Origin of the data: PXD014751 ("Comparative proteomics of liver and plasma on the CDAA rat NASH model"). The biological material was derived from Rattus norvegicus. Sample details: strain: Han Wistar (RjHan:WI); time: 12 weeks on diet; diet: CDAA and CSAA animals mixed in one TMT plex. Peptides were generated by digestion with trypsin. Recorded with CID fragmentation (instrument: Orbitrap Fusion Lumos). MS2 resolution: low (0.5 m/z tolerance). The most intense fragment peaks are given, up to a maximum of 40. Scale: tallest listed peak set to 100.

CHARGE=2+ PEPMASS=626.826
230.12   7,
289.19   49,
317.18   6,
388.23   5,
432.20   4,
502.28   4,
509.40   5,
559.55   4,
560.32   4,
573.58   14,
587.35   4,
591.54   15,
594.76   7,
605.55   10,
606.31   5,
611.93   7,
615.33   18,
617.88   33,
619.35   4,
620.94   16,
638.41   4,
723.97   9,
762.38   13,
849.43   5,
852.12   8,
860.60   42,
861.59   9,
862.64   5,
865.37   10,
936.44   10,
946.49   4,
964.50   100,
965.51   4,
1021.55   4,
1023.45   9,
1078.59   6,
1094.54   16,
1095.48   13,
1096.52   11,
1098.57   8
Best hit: [TMT6plex]-SAGGLFSDGGR
Assignment confidence: 0.99
Modified residues: a TMT 6/10/11-plex tag on the N-terminus; Elemental formula: C50[13C]4H86N15[15N]O18; Source protein: Fatty-acid amide hydrolase 1 (Faah, P97612); Neutral mass: 1251.637 Da
Peak labels:
y6 638.41
y9 +GGL 865.37
y10 +A 936.44
b1 +[TMT6plex]-S 317.18
b2 +A 388.23
b4 +GG 502.28
b5 +L 615.33
b6 +F 762.38
b7 +S 849.43
b8 +D 964.50
b9 +G 1021.55
b10 +G 1078.59
b8-H2O 946.49
a5 587.35
y3 or a1 289.19
precursor-H2O^2 617.88
b8 M+1 965.51